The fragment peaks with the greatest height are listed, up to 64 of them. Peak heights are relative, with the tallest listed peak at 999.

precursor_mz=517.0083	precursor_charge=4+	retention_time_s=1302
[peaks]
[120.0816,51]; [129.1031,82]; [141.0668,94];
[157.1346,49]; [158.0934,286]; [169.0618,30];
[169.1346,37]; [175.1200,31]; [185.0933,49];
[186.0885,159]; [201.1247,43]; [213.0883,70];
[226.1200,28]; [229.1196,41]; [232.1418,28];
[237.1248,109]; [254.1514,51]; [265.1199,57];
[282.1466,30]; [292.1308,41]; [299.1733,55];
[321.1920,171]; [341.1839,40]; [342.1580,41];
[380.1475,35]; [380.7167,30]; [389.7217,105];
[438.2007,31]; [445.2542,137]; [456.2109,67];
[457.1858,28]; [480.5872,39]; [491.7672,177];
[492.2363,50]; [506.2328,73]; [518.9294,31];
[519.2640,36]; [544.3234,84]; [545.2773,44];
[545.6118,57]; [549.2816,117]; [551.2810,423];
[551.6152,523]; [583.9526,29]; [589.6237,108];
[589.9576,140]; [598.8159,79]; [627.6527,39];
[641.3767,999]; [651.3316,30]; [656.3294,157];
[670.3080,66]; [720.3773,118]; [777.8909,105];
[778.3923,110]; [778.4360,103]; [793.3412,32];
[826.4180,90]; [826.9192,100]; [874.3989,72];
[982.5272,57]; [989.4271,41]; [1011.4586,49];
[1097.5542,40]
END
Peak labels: y6 (641.38); y15³⁺ M+1 (551.62); y15³⁺ (551.28); a2 (158.09); y9²⁺ (491.77); y6²⁺ (321.19); b2 (186.09); y12²⁺ (656.33); y16³⁺ M+1 (589.96); y4 (445.25); y13²⁺ (720.38); y10²⁺ (549.28); y14²⁺ M+1 (778.39); y16³⁺ (589.62); y7²⁺ (389.72); y14²⁺ (777.89); y7 (778.44); y15²⁺ M+1 (826.92); y15²⁺ (826.42); y5 (544.32); y11²⁺ (598.82); internal DP (213.09); internal DPDK (456.21); internal PDKDVD (670.31); y9 (982.53); b3 (299.17); immonium F (120.08); internal DP-CO (185.09); internal ID-CO (201.12); internal GFH (342.16); internal ID (229.12); internal PDK (341.18); y10 (1097.55); y13³⁺ (480.59); y14³⁺ M+1 (519.26); y1 (175.12); y14³⁺ (518.93); b3-NH3 (282.15); b2-NH3 (169.06); internal DGFH (457.19); y2 (232.14)
Sequence: NAIDPDKDVDGFHPVNVGR - 0.99
PTMs: none
Formula: C89H137N27O30
Theoretical neutral mass: 2064.0025 Da
Error: +0.8 ppm
Matched intensity: 82%
Backbone bonds with an ion: 15 of 18
Protein match: Bifunctional protein FolD (folD, Q1Q648)
Organism: Kuenenia stuttgartiensis
Neutral mass: 2064.004 Da
Peptide ends: one end was not made by the enzyme
Order taken from the database: N1-A2, G11-F12, N16-V17

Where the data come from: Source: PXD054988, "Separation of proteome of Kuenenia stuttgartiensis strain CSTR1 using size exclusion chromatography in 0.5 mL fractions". The specimen is from Candidatus Kuenenia stuttgartensis. Experimental condition: run type: fraction series; strain: CSTR1; material: cell extract; extract: size exclusion fraction F17 (0.5 mL); fraction: F17. Proteolysis: trypsin. MS/MS on Orbitrap Fusion, fragmentation by HCD.